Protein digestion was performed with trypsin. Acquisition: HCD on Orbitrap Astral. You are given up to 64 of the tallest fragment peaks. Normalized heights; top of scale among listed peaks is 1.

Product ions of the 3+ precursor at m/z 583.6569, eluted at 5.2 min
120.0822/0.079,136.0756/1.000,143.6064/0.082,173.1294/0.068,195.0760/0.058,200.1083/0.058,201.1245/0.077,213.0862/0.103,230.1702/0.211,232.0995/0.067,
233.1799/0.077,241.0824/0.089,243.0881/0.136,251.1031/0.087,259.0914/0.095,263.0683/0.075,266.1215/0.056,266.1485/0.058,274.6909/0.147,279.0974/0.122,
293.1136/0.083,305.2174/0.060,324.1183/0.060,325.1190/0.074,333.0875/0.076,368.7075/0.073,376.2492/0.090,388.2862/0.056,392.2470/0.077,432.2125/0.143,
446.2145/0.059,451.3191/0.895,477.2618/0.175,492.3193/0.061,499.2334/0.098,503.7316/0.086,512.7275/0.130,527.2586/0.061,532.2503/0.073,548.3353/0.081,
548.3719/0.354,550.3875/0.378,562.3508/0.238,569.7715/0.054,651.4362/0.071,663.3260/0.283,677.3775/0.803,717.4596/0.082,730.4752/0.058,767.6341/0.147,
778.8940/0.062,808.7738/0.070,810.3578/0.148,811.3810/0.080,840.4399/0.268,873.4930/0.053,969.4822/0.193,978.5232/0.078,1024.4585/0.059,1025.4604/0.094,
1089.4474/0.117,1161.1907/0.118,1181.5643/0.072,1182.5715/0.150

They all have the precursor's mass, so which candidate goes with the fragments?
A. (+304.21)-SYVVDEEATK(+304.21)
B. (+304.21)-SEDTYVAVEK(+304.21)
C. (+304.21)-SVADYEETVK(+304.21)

Best fit: C

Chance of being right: 0.99
Annotation:
imm(Y): 136.0756
y1: 451.3191
b4: 677.3775
y2: 550.3875
b5: 840.4399
b3: 562.3508
b6: 969.4822
internal-DY: 279.0974
internal-EE: 259.0914
internal-EE-H2O: 241.0824
internal-DY-CO: 251.1031
internal-YE: 293.1136
internal-TV: 201.1245
b1: 392.2470
b8-H2O: 1181.5643
y3: 651.4362
internal-TV-CO: 173.1294